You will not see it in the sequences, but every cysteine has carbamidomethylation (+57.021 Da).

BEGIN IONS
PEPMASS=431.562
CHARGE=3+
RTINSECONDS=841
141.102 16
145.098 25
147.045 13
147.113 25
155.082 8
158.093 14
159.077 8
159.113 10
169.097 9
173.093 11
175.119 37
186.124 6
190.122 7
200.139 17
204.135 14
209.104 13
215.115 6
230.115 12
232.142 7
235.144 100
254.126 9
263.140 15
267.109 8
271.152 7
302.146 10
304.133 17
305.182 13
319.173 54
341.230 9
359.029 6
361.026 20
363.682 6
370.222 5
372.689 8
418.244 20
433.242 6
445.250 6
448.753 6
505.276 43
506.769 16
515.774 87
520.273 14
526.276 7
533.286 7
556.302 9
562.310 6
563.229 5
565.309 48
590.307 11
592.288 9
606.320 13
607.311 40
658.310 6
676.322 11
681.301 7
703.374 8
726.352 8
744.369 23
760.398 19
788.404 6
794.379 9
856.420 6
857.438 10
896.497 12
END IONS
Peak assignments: {"155.082": "internal GP", "158.093": "y1-NH3", "175.119": "y1", "215.115": "y2-NH3", "232.142": "y2", "235.144": "a2", "263.140": "b2", "271.152": "internal NR", "302.146": "y3-NH3", "319.173": "y3", "370.222": "internal VNR", "418.244": "y4", "505.276": "y5", "506.769": "y10-H2O 2+", "515.774": "y10 2+", "533.286": "b4", "556.302": "y11-H2O 2+", "562.310": "a5", "565.309": "y11 2+", "590.307": "b5", "606.320": "y6", "703.374": "y7", "760.398": "y8", "788.404": "b7", "857.438": "b8-H2O"}
Leading candidate: YVNRGPTSVSGR [firm, 99%]
Modifications: none
Formula: C54H89N19O18
Calculated monoisotopic mass: 1291.6633 Da

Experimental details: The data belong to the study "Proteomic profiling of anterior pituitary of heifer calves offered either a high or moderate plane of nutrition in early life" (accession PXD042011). Origin (species): Bos taurus. Recorded for this sample: material: anterior pituitary; time: 21 weeks of age. The protein sample was treated with trypsin for digestion. Peptides were fragmented with HCD and the spectra were recorded on Q Exactive HF.